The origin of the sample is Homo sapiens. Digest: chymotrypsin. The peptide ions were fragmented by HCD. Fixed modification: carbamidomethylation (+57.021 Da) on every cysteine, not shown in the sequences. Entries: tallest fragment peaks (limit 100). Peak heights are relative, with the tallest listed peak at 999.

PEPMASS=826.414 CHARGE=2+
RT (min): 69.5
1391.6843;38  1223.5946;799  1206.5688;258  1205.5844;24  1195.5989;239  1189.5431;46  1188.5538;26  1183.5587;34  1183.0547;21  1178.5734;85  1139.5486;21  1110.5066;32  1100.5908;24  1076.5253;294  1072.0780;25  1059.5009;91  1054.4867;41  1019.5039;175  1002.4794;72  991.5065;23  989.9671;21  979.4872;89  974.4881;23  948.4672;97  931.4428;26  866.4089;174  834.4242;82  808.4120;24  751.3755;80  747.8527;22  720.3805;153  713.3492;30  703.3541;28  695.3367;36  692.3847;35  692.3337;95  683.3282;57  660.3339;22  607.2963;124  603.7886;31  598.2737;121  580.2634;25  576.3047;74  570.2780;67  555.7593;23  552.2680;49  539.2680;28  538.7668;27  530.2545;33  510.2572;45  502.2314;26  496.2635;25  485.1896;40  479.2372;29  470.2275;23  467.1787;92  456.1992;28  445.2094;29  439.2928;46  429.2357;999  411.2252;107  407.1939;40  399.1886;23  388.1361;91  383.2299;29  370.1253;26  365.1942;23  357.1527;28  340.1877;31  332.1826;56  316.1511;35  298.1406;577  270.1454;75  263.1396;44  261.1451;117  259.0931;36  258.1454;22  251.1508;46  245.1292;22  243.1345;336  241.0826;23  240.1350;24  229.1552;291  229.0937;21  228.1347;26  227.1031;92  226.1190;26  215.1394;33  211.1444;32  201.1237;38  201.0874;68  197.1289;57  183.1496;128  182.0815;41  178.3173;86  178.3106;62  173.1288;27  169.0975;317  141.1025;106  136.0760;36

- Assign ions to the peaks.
  261.15 y2 | 332.18 y3 | 429.24 y4 | 576.30 y5 | 251.15 b2 | 365.19 b3 | 479.24 b4 | 607.30 b5 | 720.38 b6 | 834.42 b7 | 948.47 b8 | 1019.50 b9 | 510.26 b9++ | 1076.53 b10 | 538.77 b10++ | 1223.59 b11 | 1391.68 b13 | 243.13 y2-H2O | 411.23 y4-H2O | 703.35 b6-NH3 | 931.44 b8-NH3 | 1002.48 b9-NH3 | 1059.50 b10-NH3 | 530.25 b10-NH3++ | 1205.58 b11-H2O | 1206.57 b11-NH3 | 603.79 b11-NH3++ | 692.38 a6 | 991.51 a9 | 1195.60 a11 | 141.10 internal-PA-CO | 169.10 internal-PA | 201.09 internal-AE | 228.13 internal-IN | 229.09 internal-NN | 245.13 internal-FP | 298.14 internal-PAE | 357.15 internal-NNQ | 445.21 internal-FPAE | 539.27 b10++ isotope

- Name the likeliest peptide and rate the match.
  LHNNQINNAGFPAEL
Estimated confidence: high, 99%